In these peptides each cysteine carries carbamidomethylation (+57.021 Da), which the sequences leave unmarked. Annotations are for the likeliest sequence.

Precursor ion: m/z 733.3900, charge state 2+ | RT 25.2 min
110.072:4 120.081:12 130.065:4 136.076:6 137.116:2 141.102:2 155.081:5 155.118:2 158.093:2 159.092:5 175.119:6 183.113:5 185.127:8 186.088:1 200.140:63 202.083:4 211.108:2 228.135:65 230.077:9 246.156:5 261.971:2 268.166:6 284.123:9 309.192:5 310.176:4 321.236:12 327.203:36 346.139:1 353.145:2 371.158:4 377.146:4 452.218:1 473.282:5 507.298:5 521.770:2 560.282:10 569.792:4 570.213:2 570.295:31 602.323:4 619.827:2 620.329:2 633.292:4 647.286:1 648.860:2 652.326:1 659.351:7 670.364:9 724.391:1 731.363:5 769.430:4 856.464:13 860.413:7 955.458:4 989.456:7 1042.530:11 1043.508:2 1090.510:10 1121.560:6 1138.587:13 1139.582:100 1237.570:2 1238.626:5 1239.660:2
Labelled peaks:
185.127 y1 +R[Label:13C(6)15N(4)]
321.236 y2 +K[Label:13C(6)15N(2)]
507.298 y4 +GE
670.364 y5 +Y
769.430 y6 +V
856.464 y7 +S
1042.530 y9 +GE
521.770 y9^2
1139.582 y10 +P
570.295 y10^2
619.827 y11^2 +V
228.135 b2 +NL
327.203 b3 +V
211.108 b2-NH3
309.192 b3-H2O
310.176 b3-NH3
200.140 a2
724.391 precursor-H2O^2
155.081 int PG
284.123 int PGE
371.158 int PGES
633.292 int PGESVY
136.076 Y immonium
620.329 y11^2 13C
Best hit: NLVPGESVYGEK[Label:13C(6)15N(2)]R[Label:13C(6)15N(4)], near certain
Modified residues: a heavy SILAC label on K12 and a heavy SILAC label on R13 | Theoretical neutral mass: 1464.7692 Da | Error: -2.5 ppm | Explained intensity: 69% | Bond coverage: 9 of 12 | From protein: rRNA 2'-O-methyltransferase fibrillarin (FBL, P22087) | Position in protein: 110-122 | Taxon: Homo sapiens | Measured neutral mass: 1464.765 Da | Order taken from the database: N1-L2, G5-E6, G10-E11

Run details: The sample analysed here came from Homo sapiens. Sample details: strain: HEK293T; material: nuclear extract pull-down; extract: mononucleosome pull-down, in-gel digest; bait: H2AK119ub1 mononucleosome and unmodified H2A mononucleosome mixed. The protease used was trypsin. Fragmentation was carried out by HCD, with Q Exactive as the instrument.